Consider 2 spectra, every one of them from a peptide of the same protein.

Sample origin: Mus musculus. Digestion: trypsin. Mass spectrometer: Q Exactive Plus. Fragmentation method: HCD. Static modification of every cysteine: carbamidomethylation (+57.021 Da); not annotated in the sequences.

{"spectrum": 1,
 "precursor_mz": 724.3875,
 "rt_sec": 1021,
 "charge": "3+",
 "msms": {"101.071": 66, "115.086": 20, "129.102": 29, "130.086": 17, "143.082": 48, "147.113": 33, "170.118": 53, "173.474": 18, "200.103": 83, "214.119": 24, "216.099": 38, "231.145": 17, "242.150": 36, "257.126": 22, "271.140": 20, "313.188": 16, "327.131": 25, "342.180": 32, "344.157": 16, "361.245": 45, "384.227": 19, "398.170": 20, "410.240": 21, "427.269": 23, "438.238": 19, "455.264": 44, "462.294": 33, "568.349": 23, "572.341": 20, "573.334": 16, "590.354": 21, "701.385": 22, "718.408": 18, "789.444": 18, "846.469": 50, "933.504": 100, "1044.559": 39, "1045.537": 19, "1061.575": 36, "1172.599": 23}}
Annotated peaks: y8 (933.504), int. AQ (200.103), imm. Q (101.071), y7 (846.469), b2 (143.082), y2 (361.245), b5 (455.264), int. QS (216.099), y9 (1061.575), int. QL (242.150), y1 (147.113), y3 (462.294), b4 (342.180), y1-18 (129.102), b3 (214.119), b6 (568.349), y10-17 (1172.599), a5 (427.269), y5-17 (701.385), int. QQ (257.126), y4 (590.354), int. AAQ (271.140), a2 (115.086), y4-18 (572.341), int. AAQL (384.227), b5-17 (438.238), y5 (718.408), y6 (789.444), y1-17 (130.086), y4-17 (573.334), int. QSQ (344.157), int. AQL (313.188)
Proposed sequence: AAAQLLQSQAQQSGAQQTK[hydroxyisobutyryl]K - fairly high, 90%

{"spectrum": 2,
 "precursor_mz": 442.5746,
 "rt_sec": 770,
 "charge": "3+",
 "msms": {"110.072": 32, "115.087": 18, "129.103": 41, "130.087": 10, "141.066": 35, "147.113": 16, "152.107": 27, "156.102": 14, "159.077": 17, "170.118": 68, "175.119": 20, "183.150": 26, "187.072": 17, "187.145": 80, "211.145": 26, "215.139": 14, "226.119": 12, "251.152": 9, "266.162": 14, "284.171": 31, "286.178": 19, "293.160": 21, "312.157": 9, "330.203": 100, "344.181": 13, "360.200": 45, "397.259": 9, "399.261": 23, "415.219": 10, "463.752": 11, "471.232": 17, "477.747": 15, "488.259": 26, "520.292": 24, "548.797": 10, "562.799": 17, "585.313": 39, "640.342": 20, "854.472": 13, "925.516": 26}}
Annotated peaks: y1-18 (129.103), imm. H (110.072), y2 (284.171), y7 (925.516), int. IAK[hydroxyisobutyryl] (399.261), y5 (640.342), int. TIA (286.178), b2 (187.072), a2 (159.077), y1 (147.113), y2-18 (266.162), y6 (854.472), y1-17 (130.087), y5-17^2+ (312.157), y3 (397.259)
Proposed sequence: ADTIAK[hydroxyisobutyryl]NELHK - fairly high, 90%

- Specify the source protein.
  Septin-11 (Septin11, Q8C1B7).

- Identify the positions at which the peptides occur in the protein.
  ADTIAKNELHK (185-195), AAAQLLQSQAQQSGAQQTKK (400-419).

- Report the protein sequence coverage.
  Out of 431 residues, 31; that is 7%.